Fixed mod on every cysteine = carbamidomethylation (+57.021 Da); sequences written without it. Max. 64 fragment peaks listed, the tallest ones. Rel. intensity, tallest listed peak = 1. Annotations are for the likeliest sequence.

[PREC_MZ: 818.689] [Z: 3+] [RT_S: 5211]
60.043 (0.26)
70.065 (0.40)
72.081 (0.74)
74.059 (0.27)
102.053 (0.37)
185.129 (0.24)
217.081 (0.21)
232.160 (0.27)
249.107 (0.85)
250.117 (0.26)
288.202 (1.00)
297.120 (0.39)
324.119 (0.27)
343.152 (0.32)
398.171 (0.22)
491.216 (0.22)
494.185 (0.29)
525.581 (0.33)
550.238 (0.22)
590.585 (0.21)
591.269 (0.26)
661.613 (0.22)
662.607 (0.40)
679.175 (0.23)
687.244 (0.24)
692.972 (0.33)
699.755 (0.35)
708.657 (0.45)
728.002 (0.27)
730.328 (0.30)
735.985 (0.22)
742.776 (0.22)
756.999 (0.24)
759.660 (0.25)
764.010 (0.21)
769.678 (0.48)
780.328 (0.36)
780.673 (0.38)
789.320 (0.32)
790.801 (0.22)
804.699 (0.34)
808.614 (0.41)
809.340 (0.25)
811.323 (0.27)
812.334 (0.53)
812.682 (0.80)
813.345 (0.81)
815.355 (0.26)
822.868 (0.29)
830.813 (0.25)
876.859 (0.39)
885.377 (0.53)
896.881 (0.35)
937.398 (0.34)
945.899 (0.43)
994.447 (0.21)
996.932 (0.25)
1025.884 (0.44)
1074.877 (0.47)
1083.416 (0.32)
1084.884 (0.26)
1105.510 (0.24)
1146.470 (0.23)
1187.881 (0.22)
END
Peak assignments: y2 at 249.107 | b8 at 811.323 | b18++ at 945.899 | b18-NH3++ at 937.398 | p-H2O+++ at 812.682 | imm P at 70.065 | imm V at 72.081 | imm T at 74.059
Top hit: DASGHIDDPYGGNIEVLVVSETE, carrying a calcium ion in place of two protons (+37.947 Da) at an undetermined site
Certainty: 40%
Also possible: another sequence or form 60%

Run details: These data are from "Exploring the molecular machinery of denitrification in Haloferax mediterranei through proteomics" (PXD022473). Source organism: Haloferax mediterranei ATCC 33500. Sample details: strain: R-4 (ATCC 33500); material: membrane fraction (detergent micelles); genotype: wild type; treatment: anaerobic with 50 mM nitrate (denitrifying); time: 6 days anaerobic incubation; medium: 20% salt water with 0.5% yeast extract; extract: Triton X-100 solubilised membrane proteins; method: reversed-phase peptide LC, positive ESI QTOF, Auto MS/MS. Proteins were digested with trypsin. Spectra were acquired by CID fragmentation.